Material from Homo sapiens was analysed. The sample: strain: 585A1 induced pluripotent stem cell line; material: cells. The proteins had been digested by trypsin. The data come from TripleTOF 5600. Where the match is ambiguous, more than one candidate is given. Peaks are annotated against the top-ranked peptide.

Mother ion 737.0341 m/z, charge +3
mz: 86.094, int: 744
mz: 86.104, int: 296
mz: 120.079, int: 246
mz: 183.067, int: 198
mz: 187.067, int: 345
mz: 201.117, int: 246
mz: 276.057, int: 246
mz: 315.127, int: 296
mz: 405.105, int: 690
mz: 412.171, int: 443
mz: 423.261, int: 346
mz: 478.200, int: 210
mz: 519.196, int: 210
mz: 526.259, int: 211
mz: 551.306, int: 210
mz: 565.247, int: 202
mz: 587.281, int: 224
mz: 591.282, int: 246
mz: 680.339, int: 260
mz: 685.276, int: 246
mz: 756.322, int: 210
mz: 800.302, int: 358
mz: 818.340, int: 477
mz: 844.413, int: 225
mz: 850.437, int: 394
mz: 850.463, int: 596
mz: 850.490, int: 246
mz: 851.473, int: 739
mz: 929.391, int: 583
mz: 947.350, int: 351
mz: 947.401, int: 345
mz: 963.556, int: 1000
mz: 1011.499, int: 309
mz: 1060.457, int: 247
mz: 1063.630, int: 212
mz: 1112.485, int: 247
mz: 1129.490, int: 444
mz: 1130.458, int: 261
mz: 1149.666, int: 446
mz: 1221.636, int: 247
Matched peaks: 423.26 y3+ | 850.46 y7+ | 963.56 y8+ | 1149.67 y10+ | 818.34 b7+ | 1060.46 b9+ | 526.26 b5-NH3+ | 1129.49 b10-H2O+ | 1130.46 b10-NH3+ | 86.09 immonium L/I
Best hit: EAQTLC[+57.0215]DELSVLIGEQYLK (90%)
PTMs: carbamidomethylation on C6; Intensity explained: 34%; Cleavages seen: 5 of 18; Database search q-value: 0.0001; Taxon: Homo sapiens